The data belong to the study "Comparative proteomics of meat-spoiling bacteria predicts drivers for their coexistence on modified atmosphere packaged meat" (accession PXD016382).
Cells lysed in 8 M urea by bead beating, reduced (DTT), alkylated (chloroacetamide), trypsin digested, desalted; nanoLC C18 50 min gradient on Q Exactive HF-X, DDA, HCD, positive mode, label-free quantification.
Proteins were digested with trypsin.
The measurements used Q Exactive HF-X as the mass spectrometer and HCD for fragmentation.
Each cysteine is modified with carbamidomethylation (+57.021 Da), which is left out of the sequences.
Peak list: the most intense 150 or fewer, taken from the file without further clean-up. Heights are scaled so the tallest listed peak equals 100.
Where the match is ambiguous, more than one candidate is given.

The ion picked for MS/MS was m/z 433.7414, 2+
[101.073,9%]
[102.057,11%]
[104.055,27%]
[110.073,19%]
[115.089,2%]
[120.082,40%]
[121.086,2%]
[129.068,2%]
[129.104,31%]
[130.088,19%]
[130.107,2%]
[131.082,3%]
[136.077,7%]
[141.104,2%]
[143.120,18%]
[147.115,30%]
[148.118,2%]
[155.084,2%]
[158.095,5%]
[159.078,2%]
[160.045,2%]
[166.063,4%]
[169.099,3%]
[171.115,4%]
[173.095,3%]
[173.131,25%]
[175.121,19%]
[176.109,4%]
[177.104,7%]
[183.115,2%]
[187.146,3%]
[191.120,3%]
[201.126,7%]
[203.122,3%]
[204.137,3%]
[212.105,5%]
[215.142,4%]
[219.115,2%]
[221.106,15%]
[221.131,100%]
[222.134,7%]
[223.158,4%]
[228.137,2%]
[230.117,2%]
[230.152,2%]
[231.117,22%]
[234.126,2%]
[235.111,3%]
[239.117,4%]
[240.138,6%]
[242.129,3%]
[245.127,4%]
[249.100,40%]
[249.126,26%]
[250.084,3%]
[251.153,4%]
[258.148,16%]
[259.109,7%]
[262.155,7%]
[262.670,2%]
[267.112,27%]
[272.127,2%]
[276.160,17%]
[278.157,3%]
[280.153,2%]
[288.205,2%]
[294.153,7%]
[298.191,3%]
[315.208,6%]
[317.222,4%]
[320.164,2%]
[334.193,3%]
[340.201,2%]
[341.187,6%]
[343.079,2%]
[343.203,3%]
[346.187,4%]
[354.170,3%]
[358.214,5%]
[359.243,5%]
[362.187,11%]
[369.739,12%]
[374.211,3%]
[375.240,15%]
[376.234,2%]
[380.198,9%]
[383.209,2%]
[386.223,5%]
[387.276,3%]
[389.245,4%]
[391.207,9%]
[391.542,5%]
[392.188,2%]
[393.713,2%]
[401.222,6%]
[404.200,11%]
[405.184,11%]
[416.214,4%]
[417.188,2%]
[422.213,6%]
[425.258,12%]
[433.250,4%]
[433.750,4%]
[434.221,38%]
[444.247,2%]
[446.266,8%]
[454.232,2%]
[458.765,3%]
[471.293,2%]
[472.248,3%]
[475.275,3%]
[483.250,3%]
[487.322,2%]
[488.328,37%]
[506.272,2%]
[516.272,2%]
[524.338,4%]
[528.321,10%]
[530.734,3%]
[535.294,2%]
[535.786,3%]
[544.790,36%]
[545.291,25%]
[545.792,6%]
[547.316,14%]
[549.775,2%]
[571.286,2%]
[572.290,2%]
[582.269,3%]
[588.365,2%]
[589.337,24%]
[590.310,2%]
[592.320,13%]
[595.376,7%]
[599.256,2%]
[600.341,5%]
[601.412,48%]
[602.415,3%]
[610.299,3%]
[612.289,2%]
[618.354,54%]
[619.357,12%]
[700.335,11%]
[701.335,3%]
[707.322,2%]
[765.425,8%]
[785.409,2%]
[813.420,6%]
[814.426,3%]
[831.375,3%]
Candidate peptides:
1. TFATGIEK (0.99)
Modifications: none
Precursor error: +15.8 ppm
Share of listed intensity explained: 34%
Bond coverage: 7 of 7
Taxon: Carnobacterium divergens
Precursor neutral mass: 865.468 Da
Stretches of unproven order: none
Fragment matches:
E immonium	102.06
F immonium	120.08
F immonium M+1	121.09
y1-H2O	129.10
y1-NH3	130.09
y1-H2O M+1	130.11
y1	147.12
y1 M+1	148.12
int(ATG-H2O)	212.11
a2	221.13
a2 M+1	222.13
int(ATG)	230.12
b2-H2O	231.12
b2	249.13
y2-H2O	258.15
y2	276.16
b3	320.16
int(ATGI)	343.20
y7-H2O++	374.21
y3	389.25
y4	446.27
y5	547.32
y6-H2O	600.34
y6	618.35
y6 M+1	619.36
y7	765.43
Another precursor seems to contribute: EHILLSR/2 at m/z 434.26, with y1 175.12, y2 262.16, b2 267.11, y3 375.24, b3 380.20, y4 488.33, y5 601.41